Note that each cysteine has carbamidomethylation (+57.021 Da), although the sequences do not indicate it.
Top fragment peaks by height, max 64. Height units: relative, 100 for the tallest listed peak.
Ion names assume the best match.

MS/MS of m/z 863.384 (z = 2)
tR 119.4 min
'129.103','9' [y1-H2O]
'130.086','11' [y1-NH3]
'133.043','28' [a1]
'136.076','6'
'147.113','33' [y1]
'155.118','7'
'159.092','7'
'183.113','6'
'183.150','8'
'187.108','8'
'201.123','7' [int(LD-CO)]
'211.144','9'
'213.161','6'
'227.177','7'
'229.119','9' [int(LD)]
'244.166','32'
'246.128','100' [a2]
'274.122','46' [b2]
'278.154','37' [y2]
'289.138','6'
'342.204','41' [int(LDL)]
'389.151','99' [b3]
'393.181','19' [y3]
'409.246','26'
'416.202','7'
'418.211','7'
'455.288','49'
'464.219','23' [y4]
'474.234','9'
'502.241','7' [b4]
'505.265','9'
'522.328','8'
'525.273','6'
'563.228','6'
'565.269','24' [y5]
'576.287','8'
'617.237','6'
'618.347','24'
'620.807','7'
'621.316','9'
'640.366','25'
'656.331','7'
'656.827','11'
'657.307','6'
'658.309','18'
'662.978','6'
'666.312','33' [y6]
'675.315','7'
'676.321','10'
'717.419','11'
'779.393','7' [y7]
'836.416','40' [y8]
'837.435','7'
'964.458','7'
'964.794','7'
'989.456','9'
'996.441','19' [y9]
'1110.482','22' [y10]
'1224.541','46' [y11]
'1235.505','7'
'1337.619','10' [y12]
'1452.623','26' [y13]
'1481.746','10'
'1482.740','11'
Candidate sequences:
  CLDLNNCGLTTADMK (99%)
Molecular formula: C68H116N20O26S3 | Monoisotopic mass: 1724.7532 Da | Intensity explained: 61% | Protein match: Leucine-rich repeat-containing protein 31 (LRRC31, Q6UY01) | Precursor neutral mass: 1724.753 Da | Stretches of unproven order: C1-L2

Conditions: The origin of the sample is Homo sapiens. Conditions of this sample: material: colorectal tissue, microdissected cells (FFPE); clinical group: adenoma. The sample was digested using trypsin. How were the ions fragmented? By HCD.